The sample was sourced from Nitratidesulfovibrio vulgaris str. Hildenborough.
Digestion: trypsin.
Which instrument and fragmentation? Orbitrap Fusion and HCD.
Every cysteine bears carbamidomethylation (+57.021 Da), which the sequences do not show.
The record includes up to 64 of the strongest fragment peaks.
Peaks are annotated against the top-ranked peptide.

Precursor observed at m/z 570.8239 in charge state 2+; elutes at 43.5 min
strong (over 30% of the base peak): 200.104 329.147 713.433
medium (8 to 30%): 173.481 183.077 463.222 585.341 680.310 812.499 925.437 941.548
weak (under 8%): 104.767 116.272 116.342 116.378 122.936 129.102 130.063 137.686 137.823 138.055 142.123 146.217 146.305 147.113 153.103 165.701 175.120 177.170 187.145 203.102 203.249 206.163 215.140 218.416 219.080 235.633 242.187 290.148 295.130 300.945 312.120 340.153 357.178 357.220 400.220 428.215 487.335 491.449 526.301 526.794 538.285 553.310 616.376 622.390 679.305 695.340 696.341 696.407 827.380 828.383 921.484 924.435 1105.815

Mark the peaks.
y(1)-H2O (129.10); y(1) (147.11); b(2)-NH3 (183.08); b(2) (200.10); b(3)-NH3 (312.12); b(3) (329.15); internal QEV (357.18); y(6)²⁺ (357.22); a(4) (400.22); b(4) (428.22); y(4) (487.34); y(9)-H2O²⁺ (526.30); y(9)-NH3²⁺ (526.79); y(5) (616.38); y(6)-NH3 (696.41); y(6) (713.43); y(7) (812.50); y(8) (941.55)

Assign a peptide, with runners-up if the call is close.
AQEVPEALRK, probability 99%

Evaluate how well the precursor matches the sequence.
Calculated m/z: 570.8222; error: +3.0 ppm.

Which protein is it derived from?
Small ribosomal subunit protein uS5 (rpsE, Q72CG3), residues 50 to 59.

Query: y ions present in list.
y1, y4, y5, y6, y7 and y8.